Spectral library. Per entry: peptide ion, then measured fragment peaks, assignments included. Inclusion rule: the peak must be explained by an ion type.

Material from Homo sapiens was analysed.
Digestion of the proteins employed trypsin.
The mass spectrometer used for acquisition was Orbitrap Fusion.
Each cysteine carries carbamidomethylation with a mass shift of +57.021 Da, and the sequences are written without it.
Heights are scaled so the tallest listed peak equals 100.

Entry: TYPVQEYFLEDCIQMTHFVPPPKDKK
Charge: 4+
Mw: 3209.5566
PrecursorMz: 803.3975
mass: [809.49, 237.12, 712.43, 120.08, 617.29, 136.08, 454.23, 663.38, 615.38, 325.19, 169.13, 764.36, 970.99, 1035.51, 265.12, 535.29, 1092.05, 275.21, 908.56, 129.10, 791.48, 913.48, 768.41, 197.13, 566.33, 258.11, 1165.58, 420.26, 1424.77, 421.17, 718.34, 833.46, 863.40, 1192.68, 700.33, 405.25, 1055.62, 1293.73, 147.11, 243.13]
intensity: [100, 55, 25, 21, 20, 19, 19, 18, 18, 17, 16, 16, 16, 15, 15, 15, 12, 12, 11, 11, 10, 9, 8, 8, 7, 7, 7, 7, 6, 6, 6, 6, 5, 5, 5, 4, 4, 4, 4, 4]
assignment: ["y7", "a2", "y6", "imm F", "internal PVQEY", "imm Y", "internal PVQE", "internal PPPKDK", "y5", "internal PVQ", "internal PV-CO", "internal PVQEYF", "y16^2+", "y17^2+", "b2", "internal PPPKD", "y18^2+", "y2", "y8", "y1-H2O", "y7-H2O", "y15^2+", "y13-NH3^2+", "internal PV", "internal PPKDK", "internal QE", "y19^2+", "internal PPPK", "y12", "internal QEY", "b6", "y14^2+", "b7-H2O", "y10", "b6-H2O", "y7^2+", "y9", "y11", "y1", "internal LE"]
Conf.: confident